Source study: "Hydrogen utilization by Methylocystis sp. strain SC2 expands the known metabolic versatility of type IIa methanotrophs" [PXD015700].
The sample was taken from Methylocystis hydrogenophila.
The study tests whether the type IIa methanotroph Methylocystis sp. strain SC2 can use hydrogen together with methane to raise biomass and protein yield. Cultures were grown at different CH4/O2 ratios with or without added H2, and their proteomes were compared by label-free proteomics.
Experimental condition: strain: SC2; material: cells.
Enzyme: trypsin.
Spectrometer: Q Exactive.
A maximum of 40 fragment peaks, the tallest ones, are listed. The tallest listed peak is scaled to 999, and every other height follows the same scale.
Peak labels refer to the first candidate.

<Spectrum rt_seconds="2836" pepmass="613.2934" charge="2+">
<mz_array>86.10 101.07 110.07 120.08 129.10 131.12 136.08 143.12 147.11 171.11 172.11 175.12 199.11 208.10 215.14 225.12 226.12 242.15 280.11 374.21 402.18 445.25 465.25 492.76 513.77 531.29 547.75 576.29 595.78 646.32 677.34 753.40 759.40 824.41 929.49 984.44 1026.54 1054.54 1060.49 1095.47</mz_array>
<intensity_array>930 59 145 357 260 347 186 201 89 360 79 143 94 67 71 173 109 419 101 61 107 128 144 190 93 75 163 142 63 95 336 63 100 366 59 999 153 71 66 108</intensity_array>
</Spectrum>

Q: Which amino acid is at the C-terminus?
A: Arginine, R.

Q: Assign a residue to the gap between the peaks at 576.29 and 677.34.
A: A residue mass of 101.05, that of threonine (T), matches the observed gap of 101.05.

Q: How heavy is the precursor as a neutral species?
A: It is 1224.572 Da, since (m/z − 1.00728) × 2 gives that value.

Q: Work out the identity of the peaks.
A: 86.10 = immonium L/I | 101.07 = immonium Q | 120.08 = immonium F | 175.12 = y1 | 225.12 = b2-NH3 | 242.15 = b2 | 374.21 = y3 | 402.18 = b3 | 445.25 = y4 | 547.75 = y9-H2O^2 | 576.29 = y5 | 677.34 = y6 | 824.41 = y7 | 984.44 = y8 | 1095.47 = y9-NH3

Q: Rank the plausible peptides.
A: LQC[+57.0215]FTMAQAR
Confidence: 99%